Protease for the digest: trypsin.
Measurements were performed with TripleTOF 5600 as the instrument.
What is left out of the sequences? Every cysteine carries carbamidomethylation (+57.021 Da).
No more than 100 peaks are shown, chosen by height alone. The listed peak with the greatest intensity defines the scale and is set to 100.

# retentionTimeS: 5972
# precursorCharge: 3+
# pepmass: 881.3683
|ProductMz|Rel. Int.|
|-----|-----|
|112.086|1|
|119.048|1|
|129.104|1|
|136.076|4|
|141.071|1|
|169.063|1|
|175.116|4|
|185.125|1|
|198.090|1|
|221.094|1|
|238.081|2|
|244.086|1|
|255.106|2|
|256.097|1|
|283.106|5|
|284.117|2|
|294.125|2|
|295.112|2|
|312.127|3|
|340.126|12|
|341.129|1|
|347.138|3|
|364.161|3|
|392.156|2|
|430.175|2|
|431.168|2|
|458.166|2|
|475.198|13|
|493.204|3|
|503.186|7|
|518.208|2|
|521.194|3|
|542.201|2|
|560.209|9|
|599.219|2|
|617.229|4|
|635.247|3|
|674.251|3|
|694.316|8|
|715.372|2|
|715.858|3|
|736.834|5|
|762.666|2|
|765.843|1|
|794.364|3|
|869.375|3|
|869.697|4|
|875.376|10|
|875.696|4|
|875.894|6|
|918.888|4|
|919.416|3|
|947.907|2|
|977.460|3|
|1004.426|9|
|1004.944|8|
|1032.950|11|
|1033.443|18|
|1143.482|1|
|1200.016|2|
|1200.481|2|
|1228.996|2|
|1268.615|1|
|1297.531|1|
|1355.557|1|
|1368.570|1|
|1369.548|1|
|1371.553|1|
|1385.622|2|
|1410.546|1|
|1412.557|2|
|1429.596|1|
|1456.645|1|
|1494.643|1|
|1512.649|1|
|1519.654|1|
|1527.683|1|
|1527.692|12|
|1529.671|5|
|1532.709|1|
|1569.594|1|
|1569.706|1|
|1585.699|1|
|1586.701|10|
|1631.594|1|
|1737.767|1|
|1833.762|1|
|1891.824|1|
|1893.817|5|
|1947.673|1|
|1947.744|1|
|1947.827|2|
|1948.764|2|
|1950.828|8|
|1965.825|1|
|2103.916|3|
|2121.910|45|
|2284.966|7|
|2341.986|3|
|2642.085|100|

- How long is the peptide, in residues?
  Its length is 30 residues.

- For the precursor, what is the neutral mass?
  Neutral mass: 2641.083 Da; formula: (m/z − 1.00728) × 3.

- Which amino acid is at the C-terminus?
  R = arginine.

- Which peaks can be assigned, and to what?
  112.086,immonium R-NH3
136.076,immonium Y
169.063,b2-H2O+
175.116,y1+
221.094,internal GY
283.106,b4-H2O+
340.126,b5-H2O+
341.129,b5-H2O+ isotope
493.204,y4-NH3+
503.186,b6-H2O+
521.194,b6+
560.209,b7-H2O+
617.229,b8-H2O+
635.247,b8+
674.251,b9-H2O+
694.316,y6+
736.834,y15++
875.376,y18++
875.696,prec-NH3+++
918.888,y19++
977.460,y9-NH3+
1004.426,y22++
1032.950,y23++
1033.443,y23++ isotope
1200.016,y27++
1368.570,y14-NH3+
1385.622,y14+
1410.546,b19-H2O+
1512.649,y16-NH3+
1529.671,y16+
1586.701,y17+
1893.817,y20+
1948.764,b24+
1950.828,y21+
2103.916,y24-H2O+
2121.910,y24+
2284.966,y25+
2341.986,y26+
2642.085,prec+

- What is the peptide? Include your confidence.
  1) EGGGGYGGGGGSYGGSGGGGYGSRPSYGDR (prob. 99%)

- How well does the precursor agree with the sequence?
  +0.6 ppm, based on a calculated m/z of 881.3677.